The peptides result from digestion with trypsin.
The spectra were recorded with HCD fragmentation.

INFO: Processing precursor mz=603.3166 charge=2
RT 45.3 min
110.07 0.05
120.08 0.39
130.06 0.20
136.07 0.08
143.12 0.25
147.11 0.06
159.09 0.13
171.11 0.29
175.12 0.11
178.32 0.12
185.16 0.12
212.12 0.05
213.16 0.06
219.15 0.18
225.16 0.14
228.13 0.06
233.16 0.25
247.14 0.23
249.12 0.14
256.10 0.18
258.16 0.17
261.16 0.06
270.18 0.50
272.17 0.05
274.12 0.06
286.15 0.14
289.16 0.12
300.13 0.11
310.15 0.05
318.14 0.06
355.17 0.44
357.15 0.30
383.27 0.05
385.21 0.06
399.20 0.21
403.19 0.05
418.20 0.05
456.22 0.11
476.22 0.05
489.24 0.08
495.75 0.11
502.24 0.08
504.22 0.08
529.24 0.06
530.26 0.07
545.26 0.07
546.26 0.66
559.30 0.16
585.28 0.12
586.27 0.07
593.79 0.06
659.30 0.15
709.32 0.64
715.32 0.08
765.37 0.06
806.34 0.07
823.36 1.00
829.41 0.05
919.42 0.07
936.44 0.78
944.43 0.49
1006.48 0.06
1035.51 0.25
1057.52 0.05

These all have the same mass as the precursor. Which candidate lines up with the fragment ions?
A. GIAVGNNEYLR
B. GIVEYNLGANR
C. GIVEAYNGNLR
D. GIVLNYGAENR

Answer: D

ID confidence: 0.99
Fragment matches: y1 at 175.12; y2 at 289.16; y3 at 418.20; y4 at 489.24; y5 at 546.26; y6 at 709.32; y7 at 823.36; y8 at 936.44; y9 at 1035.51; b2 at 171.11; b3 at 270.18; b4 at 383.27; y5-NH3 at 529.24; y7-NH3 at 806.34; y8-NH3 at 919.42; a2 at 143.12; internal IV-CO at 185.16; internal IV at 213.16; internal LN at 228.13; immonium Y at 136.07